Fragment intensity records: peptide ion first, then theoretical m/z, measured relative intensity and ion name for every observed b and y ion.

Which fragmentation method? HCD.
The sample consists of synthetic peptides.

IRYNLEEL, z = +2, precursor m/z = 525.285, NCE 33
(132.102 43)(y1) (261.145 4)(y2) (270.192 10)(b2)
(274.153 2)(b4^2+) (330.695 3)(b5^2+) (395.216 5)(b6^2+)
(433.256 2)(b3) (547.299 43)(b4) (660.383 57)(b5)
(789.425 100)(b6) (918.468 59)(b7)

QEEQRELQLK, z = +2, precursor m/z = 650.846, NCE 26
(147.113 59)(y1) (258.108 13)(b2) (260.197 96)(y2)
(387.151 22)(b3) (388.255 33)(y3) (457.775 35)(y7^2+)
(501.340 41)(y4) (521.252 100)(b8^2+) (522.296 43)(y8^2+)
(577.794 62)(b9^2+) (586.817 11)(y9^2+) (630.382 10)(y5)
(913.437 34)(b7) (914.542 26)(y7) (1041.496 93)(b8)
(1043.584 33)(y8) (1154.580 79)(b9) (1172.627 10)(y9)

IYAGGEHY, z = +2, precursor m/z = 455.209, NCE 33
(182.081 10)(y1) (277.155 18)(b2) (319.140 75)(y2)
(348.192 1)(b3) (448.183 5)(y3) (505.204 9)(y4)
(562.226 32)(y5) (633.263 100)(y6) (796.326 38)(y7)

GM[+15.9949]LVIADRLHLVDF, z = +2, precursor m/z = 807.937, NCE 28
(166.086 8)(y1) (205.064 32)(b2) (281.113 11)(y2)
(318.148 51)(b3) (380.182 4)(y3) (417.217 30)(b4)
(493.266 8)(y4) (530.301 8)(b5) (561.808 71)(b10^2+)
(618.350 100)(b11^2+) (630.325 15)(y5) (649.367 8)(y11^2+)
(667.884 78)(b12^2+) (705.909 14)(y12^2+) (716.365 5)(b7)
(725.398 71)(b13^2+) (743.409 3)(y6) (779.427 3)(y13^2+)
(872.466 3)(b8) (899.510 9)(y7) (985.550 16)(b9)
(1014.537 11)(y8) (1085.574 35)(y9) (1122.609 19)(b10)
(1198.658 52)(y10) (1235.693 5)(b11) (1297.726 14)(y11)
(1410.810 8)(y12)

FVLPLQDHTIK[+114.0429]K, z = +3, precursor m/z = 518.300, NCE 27
(147.113 3)(y1) (247.144 32)(b2) (360.228 4)(b3)
(389.251 3)(y2) (492.267 2)(y7^2+) (548.809 6)(y8^2+)
(597.336 97)(y9^2+) (603.382 2)(y4) (653.878 100)(y10^2+)
(703.412 8)(y11^2+) (740.441 2)(y5) (855.468 4)(y6)
(983.527 3)(y7) (1096.611 3)(y8) (1193.664 1)(y9)

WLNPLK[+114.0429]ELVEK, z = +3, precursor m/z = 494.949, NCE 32
(147.113 32)(y1) (276.155 39)(y2) (300.171 25)(b2)
(375.224 32)(y3) (414.214 34)(b3) (430.248 7)(y6^2+)
(486.790 5)(y7^2+) (488.308 38)(y4) (511.266 12)(b4)
(535.316 100)(y8^2+) (592.338 16)(y9^2+) (617.350 74)(y5)
(624.350 18)(b5) (648.880 4)(y10^2+) (859.488 64)(y6)
(972.572 11)(y7) (1069.625 25)(y8)

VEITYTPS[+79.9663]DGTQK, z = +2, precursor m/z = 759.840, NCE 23
(147.113 8)(y1) (229.118 92)(b2) (342.202 48)(b3)
(433.241 7)(y4) (443.250 36)(b4) (606.313 35)(b5)
(645.784 54)(y11^2+) (707.361 37)(b6) (804.414 18)(b7)
(812.319 100)(y7) (913.366 88)(y8) (1076.430 67)(y9)
(1177.477 87)(y10) (1290.561 27)(y11)

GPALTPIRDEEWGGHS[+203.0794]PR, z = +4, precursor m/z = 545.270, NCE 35
(155.081 94)(b2) (175.119 6)(y1) (226.119 100)(b3)
(272.172 15)(y2) (339.203 10)(b4) (440.250 9)(b5)
(740.365 12)(b14^2+) (1179.600 8)(b11) (1479.723 2)(b14)

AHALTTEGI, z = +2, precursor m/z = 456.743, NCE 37
(132.102 51)(y1) (189.123 46)(y2) (209.103 77)(b2)
(280.140 100)(b3) (393.224 24)(b4) (494.272 7)(b5)
(595.320 5)(b6) (781.384 2)(b8)

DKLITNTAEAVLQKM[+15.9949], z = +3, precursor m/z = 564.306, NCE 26
(166.053 14)(y1) (244.129 6)(b2) (268.149 14)(y4^2+)
(294.148 27)(y2) (317.683 13)(y5^2+) (343.198 1)(b6^2+)
(353.202 10)(y6^2+) (357.213 4)(b3) (393.721 17)(b7^2+)
(417.723 6)(y7^2+) (422.207 38)(y3) (429.240 9)(b8^2+)
(453.242 2)(y8^2+) (470.297 23)(b4) (493.761 20)(b9^2+)
(503.766 1)(y9^2+) (529.280 25)(b10^2+) (535.291 100)(y4)
(571.345 6)(b5) (578.814 10)(b11^2+) (611.311 2)(y11^2+)
(634.359 41)(y5) (635.356 15)(b12^2+) (685.388 5)(b6)
(705.396 36)(y6) (724.395 1)(y13^2+) (786.436 14)(b7)
(788.442 1)(y14^2+) (834.439 34)(y7) (857.473 13)(b8)
(905.476 5)(y8) (986.515 18)(b9) (1057.552 28)(b10)
(1156.621 10)(b11)